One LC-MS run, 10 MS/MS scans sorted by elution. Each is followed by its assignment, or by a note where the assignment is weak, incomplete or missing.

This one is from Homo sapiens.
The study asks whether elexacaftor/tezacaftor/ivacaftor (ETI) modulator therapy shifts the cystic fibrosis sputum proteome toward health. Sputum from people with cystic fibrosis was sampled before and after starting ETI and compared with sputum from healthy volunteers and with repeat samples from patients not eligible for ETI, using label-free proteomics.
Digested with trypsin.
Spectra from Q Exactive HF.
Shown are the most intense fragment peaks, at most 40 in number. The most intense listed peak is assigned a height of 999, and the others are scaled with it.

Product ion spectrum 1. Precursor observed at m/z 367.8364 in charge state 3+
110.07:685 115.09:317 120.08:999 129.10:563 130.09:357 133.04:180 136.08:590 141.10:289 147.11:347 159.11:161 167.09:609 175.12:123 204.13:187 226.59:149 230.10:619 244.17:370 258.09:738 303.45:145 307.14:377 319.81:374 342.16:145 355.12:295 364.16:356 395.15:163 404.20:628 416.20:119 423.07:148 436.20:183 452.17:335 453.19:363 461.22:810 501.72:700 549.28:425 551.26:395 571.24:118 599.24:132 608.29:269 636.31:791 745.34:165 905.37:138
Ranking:
#1 VPC[+57.0215]H[+57.0215]FPC[+57.0215]K	likely
Peak annotations:
110.07 685 immonium H
115.09 317 ?
120.08 999 immonium F
129.10 563 y1-H2O
130.09 357 y1-NH3
133.04 180 immonium C(cam)
136.08 590 ?
141.10 289 ?
147.11 347 y1
159.11 161 ?
167.09 609 ?
175.12 123 ?
204.13 187 ?
226.59 149 ?
230.10 619 ?
244.17 370 ?
258.09 738 ?
303.45 145 ?
307.14 377 y2
319.81 374 ?
342.16 145 ?
355.12 295 ?
364.16 356 ?
395.15 163 ?
404.20 628 y3
416.20 119 ?
423.07 148 ?
436.20 183 ?
452.17 335 int(PC[+57.0215]H[+57.0215])
453.19 363 y6++
461.22 810 ?
501.72 700 y7++
549.28 425 ?
551.26 395 y4
571.24 118 ?
599.24 132 int(PC[+57.0215]H[+57.0215]F)
608.29 269 ?
636.31 791 ?
745.34 165 y5
905.37 138 y6

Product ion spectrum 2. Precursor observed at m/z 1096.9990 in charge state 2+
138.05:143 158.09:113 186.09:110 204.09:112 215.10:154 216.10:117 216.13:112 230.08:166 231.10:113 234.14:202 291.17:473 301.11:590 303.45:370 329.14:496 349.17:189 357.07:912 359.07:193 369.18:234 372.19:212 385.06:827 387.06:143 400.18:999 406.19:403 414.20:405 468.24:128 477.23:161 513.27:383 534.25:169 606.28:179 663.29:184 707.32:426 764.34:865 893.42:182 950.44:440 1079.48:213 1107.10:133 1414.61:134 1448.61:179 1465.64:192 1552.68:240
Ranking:
#1 VDNALQSGNSQESVTE[+57.0215]QDSK	long shot
#2 VDNALQSGNSQESVTEQD[+57.0215]SK	long shot
#3 VDNALQSGNSQE[+57.0215]SVTEQDSK	long shot
The fragments leave the site open.
Peak annotations, taking the likeliest candidate:
138.05 143 ?
158.09 113 int(NA-CO)
186.09 110 int(NA)
204.09 112 ?
215.10 154 b2
216.10 117 int(QS)
216.13 112 y2-H2O
230.08 166 int(DN)
231.10 113 ?
234.14 202 y2
291.17 473 ?
301.11 590 int(DNA)
303.45 370 ?
329.14 496 b3
349.17 189 y3
357.07 912 ?
359.07 193 ?
369.18 234 ?
372.19 212 a4
385.06 827 ?
387.06 143 ?
400.18 999 b4
406.19 403 ?
414.20 405 int(DNAL)
468.24 128 ?
477.23 161 y4
513.27 383 b5
534.25 169 ?
606.28 179 ?
663.29 184 y5
707.32 426 ?
764.34 865 y6
893.42 182 ?
950.44 440 y8
1079.48 213 y9
1107.10 133 ?
1414.61 134 ?
1448.61 179 y13-NH3
1465.64 192 y13
1552.68 240 y14

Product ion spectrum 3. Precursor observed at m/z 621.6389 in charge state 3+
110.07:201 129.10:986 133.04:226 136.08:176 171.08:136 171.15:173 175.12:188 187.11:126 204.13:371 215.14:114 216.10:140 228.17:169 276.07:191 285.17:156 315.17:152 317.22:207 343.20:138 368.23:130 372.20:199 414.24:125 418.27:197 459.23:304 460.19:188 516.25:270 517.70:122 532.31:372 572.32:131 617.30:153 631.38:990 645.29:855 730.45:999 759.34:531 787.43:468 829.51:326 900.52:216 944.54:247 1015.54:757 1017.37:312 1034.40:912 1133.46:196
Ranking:
#1 RQSSGENC[+57.0215]DVVVNTLGK	near certain
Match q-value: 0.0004
Taxon: Homo sapiens
Cleavage: one end was not made by the enzyme
Peak annotations:
110.07 201 ?
129.10 986 y1-H2O
133.04 226 immonium C(cam)
136.08 176 ?
171.08 136 ?
171.15 173 ?
175.12 188 ?
187.11 126 y2-NH3
204.13 371 y2
215.14 114 int(TL)
216.10 140 int(QS)
228.17 169 ?
276.07 191 int(C[+57.0215]D)
285.17 156 b2
315.17 152 int(VNT)
317.22 207 y3
343.20 138 ?
368.23 130 ?
372.20 199 b3
414.24 125 int(VVNT)
418.27 197 y4
459.23 304 b4
460.19 188 b8++
516.25 270 b5
517.70 122 b9++
532.31 372 y5
572.32 131 ?
617.30 153 a6
631.38 990 y6
645.29 855 b6
730.45 999 y7
759.34 531 b7
787.43 468 ?
829.51 326 y8
900.52 216 ?
944.54 247 y9
1015.54 757 ?
1017.37 312 b9-NH3
1034.40 912 b9
1133.46 196 b10

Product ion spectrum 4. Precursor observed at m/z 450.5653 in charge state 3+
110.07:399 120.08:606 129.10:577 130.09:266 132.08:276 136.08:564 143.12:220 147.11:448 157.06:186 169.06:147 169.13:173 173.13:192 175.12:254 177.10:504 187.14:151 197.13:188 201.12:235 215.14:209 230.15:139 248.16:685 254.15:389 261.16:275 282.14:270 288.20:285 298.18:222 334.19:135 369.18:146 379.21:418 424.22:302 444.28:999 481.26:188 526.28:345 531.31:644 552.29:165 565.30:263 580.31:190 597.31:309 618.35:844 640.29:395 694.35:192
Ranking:
#1 [+57.0215]-ALHFAISEYNK	toss-up
#2 ALH[+57.0215]FAISEYNK	long shot
The fragments leave the site open.
Peak annotations, taking the likeliest candidate:
110.07 399 immonium H
120.08 606 immonium F
129.10 577 y1-H2O
130.09 266 y1-NH3
132.08 276 ?
136.08 564 immonium Y
143.12 220 ?
147.11 448 y1
157.06 186 ?
169.06 147 ?
169.13 173 ?
173.13 192 ?
175.12 254 ?
177.10 504 ?
187.14 151 ?
197.13 188 ?
201.12 235 ?
215.14 209 ?
230.15 139 ?
248.16 685 ?
254.15 389 ?
261.16 275 y2
282.14 270 ?
288.20 285 ?
298.18 222 ?
334.19 135 ?
369.18 146 ?
379.21 418 b3
424.22 302 y3
444.28 999 ?
481.26 188 ?
526.28 345 b4
531.31 644 ?
552.29 165 ?
565.30 263 ?
580.31 190 ?
597.31 309 b5
618.35 844 ?
640.29 395 y5
694.35 192 ?

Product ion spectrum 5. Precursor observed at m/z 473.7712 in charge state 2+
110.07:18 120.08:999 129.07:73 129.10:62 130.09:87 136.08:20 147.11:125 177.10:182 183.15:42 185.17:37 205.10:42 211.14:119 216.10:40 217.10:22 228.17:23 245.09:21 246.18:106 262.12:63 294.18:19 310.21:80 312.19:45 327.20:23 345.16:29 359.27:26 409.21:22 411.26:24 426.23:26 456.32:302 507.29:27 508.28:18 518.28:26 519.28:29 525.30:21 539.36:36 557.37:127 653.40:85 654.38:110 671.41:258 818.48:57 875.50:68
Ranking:
#1 AGFNTPLVK	near certain
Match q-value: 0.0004
Taxon: Homo sapiens
Cleavage: one end was not made by the enzyme
Peak annotations:
110.07 18 ?
120.08 999 immonium F
129.07 73 b2
129.10 62 y1-H2O
130.09 87 y1-NH3
136.08 20 ?
147.11 125 y1
177.10 182 int(GF-CO)
183.15 42 int(PL-CO)
185.17 37 ?
205.10 42 int(GF)
211.14 119 int(PL)
216.10 40 int(NT)
217.10 22 ?
228.17 23 y2-H2O
245.09 21 ?
246.18 106 y2
262.12 63 int(FN)
294.18 19 int(TPL-H2O)
310.21 80 int(PLV)
312.19 45 int(TPL)
327.20 23 y6-H2O++
345.16 29 ?
359.27 26 y3
409.21 22 ?
411.26 24 int(TPLV)
426.23 26 int(NTPL)
456.32 302 y4
507.29 27 ?
508.28 18 ?
518.28 26 ?
519.28 29 ?
525.30 21 ?
539.36 36 y5-H2O
557.37 127 y5
653.40 85 y6-H2O
654.38 110 y6-NH3
671.41 258 y6
818.48 57 y7
875.50 68 y8

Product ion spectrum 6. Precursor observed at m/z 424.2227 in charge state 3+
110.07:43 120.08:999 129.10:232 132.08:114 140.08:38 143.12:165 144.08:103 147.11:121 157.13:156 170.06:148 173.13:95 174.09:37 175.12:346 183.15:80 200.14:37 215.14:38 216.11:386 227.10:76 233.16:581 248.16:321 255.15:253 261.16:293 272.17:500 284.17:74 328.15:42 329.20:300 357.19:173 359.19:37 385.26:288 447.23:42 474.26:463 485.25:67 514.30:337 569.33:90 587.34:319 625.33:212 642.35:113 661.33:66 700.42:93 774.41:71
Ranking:
#1 [+57.0215]-WLQGSQELPR	likely
Peak annotations:
110.07 43 ?
120.08 999 ?
129.10 232 ?
132.08 114 ?
140.08 38 ?
143.12 165 ?
144.08 103 ?
147.11 121 ?
157.13 156 ?
170.06 148 ?
173.13 95 ?
174.09 37 ?
175.12 346 y1
183.15 80 ?
200.14 37 ?
215.14 38 ?
216.11 386 a1
227.10 76 ?
233.16 581 ?
248.16 321 ?
255.15 253 y2-NH3
261.16 293 ?
272.17 500 y2
284.17 74 ?
328.15 42 ?
329.20 300 a2
357.19 173 b2
359.19 37 ?
385.26 288 y3
447.23 42 ?
474.26 463 ?
485.25 67 b3
514.30 337 y4
569.33 90 ?
587.34 319 ?
625.33 212 y5-NH3
642.35 113 y5
661.33 66 ?
700.42 93 ?
774.41 71 ?

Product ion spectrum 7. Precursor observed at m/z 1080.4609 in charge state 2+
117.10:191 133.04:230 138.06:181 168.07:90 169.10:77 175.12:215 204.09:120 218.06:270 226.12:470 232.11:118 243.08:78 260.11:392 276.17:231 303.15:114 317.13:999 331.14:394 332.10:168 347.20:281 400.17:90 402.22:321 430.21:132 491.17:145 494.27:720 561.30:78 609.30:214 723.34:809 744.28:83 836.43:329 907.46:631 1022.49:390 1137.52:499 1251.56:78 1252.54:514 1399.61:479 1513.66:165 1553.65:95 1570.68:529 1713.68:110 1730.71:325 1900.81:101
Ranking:
#1 VC[+57.0215]GLC[+57.0215]GNFDDN[+0.9840]AINDFATR	near certain
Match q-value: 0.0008
Taxon: Homo sapiens
Peak annotations:
117.10 191 ?
133.04 230 immonium C(cam)
138.06 181 ?
168.07 90 ?
169.10 77 ?
175.12 215 y1
204.09 120 ?
218.06 270 int(C[+57.0215]G)
226.12 470 ?
232.11 118 a2
243.08 78 ?
260.11 392 b2
276.17 231 y2
303.15 114 ?
317.13 999 b3
331.14 394 int(C[+57.0215]GL)
332.10 168 int(C[+57.0215]GN)
347.20 281 y3
400.17 90 ?
402.22 321 a4
430.21 132 b4
491.17 145 int(C[+57.0215]GLC[+57.0215])
494.27 720 y4
561.30 78 ?
609.30 214 y5
723.34 809 y6
744.28 83 b7-NH3
836.43 329 y7
907.46 631 y8
1022.49 390 y9
1137.52 499 y10
1251.56 78 ?
1252.54 514 y11
1399.61 479 y12
1513.66 165 y13
1553.65 95 y14-NH3
1570.68 529 y14
1713.68 110 y15-NH3
1730.71 325 y15
1900.81 101 y17

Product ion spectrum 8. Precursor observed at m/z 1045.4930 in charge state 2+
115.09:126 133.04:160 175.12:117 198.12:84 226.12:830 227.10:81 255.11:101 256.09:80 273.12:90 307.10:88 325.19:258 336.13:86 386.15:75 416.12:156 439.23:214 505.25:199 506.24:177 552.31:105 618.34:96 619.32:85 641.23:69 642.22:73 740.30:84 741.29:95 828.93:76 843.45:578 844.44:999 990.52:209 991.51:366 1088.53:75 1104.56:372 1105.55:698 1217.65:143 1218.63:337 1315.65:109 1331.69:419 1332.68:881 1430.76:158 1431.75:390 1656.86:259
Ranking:
#1 EGSC[+57.0215]PQVNINFPQ[+0.9840]LGLC[+57.0215]R	toss-up
#2 EGSC[+57.0215]PQVNIN[+0.9840]FPQLGLC[+57.0215]R	long shot
#3 EGSC[+57.0215]PQVN[+0.9840]INFPQLGLC[+57.0215]R	long shot
The fragments leave the site open.
Taxon: Homo sapiens
Peak annotations, taking the likeliest candidate:
115.09 126 ?
133.04 160 immonium C(cam)
175.12 117 y1
198.12 84 int(PQ-CO)
226.12 830 int(PQ)
227.10 81 int(PQ[+0.9840])
255.11 101 ?
256.09 80 b3-H2O
273.12 90 ?
307.10 88 ?
325.19 258 int(PQV)
336.13 86 ?
386.15 75 int(C[+57.0215]PQ)
416.12 156 b4-H2O
439.23 214 int(PQVN)
505.25 199 y4
506.24 177 ?
552.31 105 int(PQVNI)
618.34 96 y5
619.32 85 ?
641.23 69 b6-H2O
642.22 73 b6-NH3
740.30 84 b7-H2O
741.29 95 b7-NH3
828.93 76 y14++
843.45 578 ?
844.44 999 y7
990.52 209 ?
991.51 366 y8
1088.53 75 y9-NH3
1104.56 372 ?
1105.55 698 y9
1217.65 143 ?
1218.63 337 y10
1315.65 109 y11-NH3
1331.69 419 ?
1332.68 881 y11
1430.76 158 ?
1431.75 390 y12
1656.86 259 y14

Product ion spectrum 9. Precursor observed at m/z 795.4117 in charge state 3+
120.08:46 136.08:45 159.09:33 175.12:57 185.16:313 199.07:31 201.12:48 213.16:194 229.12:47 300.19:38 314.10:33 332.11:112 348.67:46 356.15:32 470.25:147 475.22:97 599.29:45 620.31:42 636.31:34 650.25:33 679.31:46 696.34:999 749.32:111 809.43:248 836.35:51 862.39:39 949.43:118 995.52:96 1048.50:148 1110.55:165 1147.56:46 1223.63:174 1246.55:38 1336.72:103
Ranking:
#1 VLSPEEFM[+15.9949]VLLDSVLPESAHR	very likely
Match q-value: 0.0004
Taxon: Homo sapiens
Cleavage: one end was not made by the enzyme
Peak annotations:
120.08 46 immonium F
136.08 45 ?
159.09 33 ?
175.12 57 y1
185.16 313 a2
199.07 31 ?
201.12 48 int(LS)
213.16 194 b2
229.12 47 int(LD)
300.19 38 b3
314.10 33 ?
332.11 112 ?
348.67 46 y6++
356.15 32 int(PEE)
470.25 147 y4
475.22 97 ?
599.29 45 y5
620.31 42 ?
636.31 34 ?
650.25 33 int(PEEFM[+15.9949])
679.31 46 y6-NH3
696.34 999 y6
749.32 111 int(PEEFM[+15.9949]V)
809.43 248 y7
836.35 51 ?
862.39 39 ?
949.43 118 b8
995.52 96 y9
1048.50 148 b9
1110.55 165 y10
1147.56 46 ?
1223.63 174 y11
1246.55 38 ?
1336.72 103 y12

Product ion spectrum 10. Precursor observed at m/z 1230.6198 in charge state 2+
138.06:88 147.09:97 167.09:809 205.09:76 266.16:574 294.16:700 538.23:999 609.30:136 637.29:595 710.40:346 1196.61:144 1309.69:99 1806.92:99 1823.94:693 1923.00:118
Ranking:
#1 [+57.0215]-HVEDVPAFQALGSLNDLQFFR	long shot
#2 H[+57.0215]VEDVPAFQALGSLNDLQFFR	long shot
The fragments leave the site open.
Peak annotations, taking the likeliest candidate:
138.06 88 ?
147.09 97 ?
167.09 809 a1
205.09 76 ?
266.16 574 a2
294.16 700 b2
538.23 999 b4
609.30 136 a5
637.29 595 b5
710.40 346 y5
1196.61 144 y10
1309.69 99 y11
1806.92 99 y16-NH3
1823.94 693 y16
1923.00 118 y17